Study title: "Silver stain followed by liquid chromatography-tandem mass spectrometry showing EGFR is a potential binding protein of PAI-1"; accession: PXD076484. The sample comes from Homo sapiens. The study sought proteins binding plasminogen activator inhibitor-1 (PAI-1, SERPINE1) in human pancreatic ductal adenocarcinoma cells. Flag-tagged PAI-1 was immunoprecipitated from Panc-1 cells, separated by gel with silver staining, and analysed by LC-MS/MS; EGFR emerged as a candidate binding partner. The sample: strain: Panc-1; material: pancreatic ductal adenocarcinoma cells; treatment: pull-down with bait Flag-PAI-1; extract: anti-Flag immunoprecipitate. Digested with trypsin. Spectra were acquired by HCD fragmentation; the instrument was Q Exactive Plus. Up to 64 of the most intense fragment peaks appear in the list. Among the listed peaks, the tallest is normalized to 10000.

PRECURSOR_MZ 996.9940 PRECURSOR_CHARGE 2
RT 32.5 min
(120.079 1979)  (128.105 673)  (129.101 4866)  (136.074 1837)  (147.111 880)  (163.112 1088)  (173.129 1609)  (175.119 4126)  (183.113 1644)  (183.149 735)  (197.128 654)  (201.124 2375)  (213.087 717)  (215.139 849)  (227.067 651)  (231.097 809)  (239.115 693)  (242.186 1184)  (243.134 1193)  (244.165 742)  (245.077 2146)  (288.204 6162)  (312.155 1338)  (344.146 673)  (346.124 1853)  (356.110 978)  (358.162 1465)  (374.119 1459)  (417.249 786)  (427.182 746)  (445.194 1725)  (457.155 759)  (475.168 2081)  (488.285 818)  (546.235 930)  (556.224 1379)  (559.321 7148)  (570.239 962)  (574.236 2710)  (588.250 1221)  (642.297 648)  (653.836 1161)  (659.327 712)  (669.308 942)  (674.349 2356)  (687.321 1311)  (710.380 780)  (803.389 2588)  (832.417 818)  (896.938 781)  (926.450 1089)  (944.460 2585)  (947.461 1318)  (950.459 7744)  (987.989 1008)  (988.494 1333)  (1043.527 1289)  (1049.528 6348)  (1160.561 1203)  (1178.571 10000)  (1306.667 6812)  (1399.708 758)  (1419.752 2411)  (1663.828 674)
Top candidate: VTQ[+0.9840]DELKEVFEDAAEIR, almost certain
Modifications: deamidation on Q3; Chemical formula: C86H137N21O33; Calculated monoisotopic mass: 1991.9688 Da; Share of listed intensity explained: 85%; Cleavages seen: 16 of 16; Species: Homo sapiens; Observed mass: 1991.973 Da; Order not shown by the fragments: none
Annotated peaks:
  120.079 immonium F
  173.129 a2
  175.119 y1
  183.113 b2-18
  201.124 b2
  213.087 TQ[+0.9840]-18 internal
  215.139 EL-28 internal
  231.097 TQ[+0.9840] internal
  242.186 LK internal
  243.134 EL internal
  245.077 Q[+0.9840]D internal
  288.204 y2
  312.155 b3-18
  346.124 TQ[+0.9840]D internal
  356.110 Q[+0.9840]DE-18 internal
  358.162 DEL internal
  374.119 Q[+0.9840]DE internal
  417.249 y3
  427.182 b4-18
  445.194 b4
  475.168 TQ[+0.9840]DE internal
  488.285 y4
  556.224 b5-18
  559.321 y5
  574.236 b5
  653.836 y11(2+)
  659.327 a6
  669.308 b6-18
  674.349 y6
  687.321 b6
  710.380 y12(2+)
  803.389 y7
  832.417 y14(2+)
  896.938 y15(2+)
  926.450 b8-18
  944.460 b8
  947.461 y16(2+)
  950.459 y8
  987.989 precursor-18(2+)
  988.494 precursor-18(2+)+i
  1043.527 b9
  1049.528 y9
  1160.561 y10-18
  1178.571 y10
  1306.667 y11
  1419.752 y12
  1663.828 y14